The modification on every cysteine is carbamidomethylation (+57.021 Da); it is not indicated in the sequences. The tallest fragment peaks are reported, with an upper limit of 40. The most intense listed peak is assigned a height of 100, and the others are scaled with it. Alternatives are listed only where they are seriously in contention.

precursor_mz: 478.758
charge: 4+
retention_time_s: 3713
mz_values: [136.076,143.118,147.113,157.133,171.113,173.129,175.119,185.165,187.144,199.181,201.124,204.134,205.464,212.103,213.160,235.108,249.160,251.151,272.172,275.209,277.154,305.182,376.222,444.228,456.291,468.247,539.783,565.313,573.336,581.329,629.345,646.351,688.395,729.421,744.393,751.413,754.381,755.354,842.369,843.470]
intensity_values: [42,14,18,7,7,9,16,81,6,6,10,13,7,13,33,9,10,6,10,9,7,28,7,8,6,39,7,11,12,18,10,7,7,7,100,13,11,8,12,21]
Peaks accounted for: no assignments
Suggested sequence: none found
Observed mass: 1911.003 Da

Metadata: Organism(s): Homo sapiens. Digestion: trypsin. MS/MS on Q Exactive HF, fragmentation by HCD.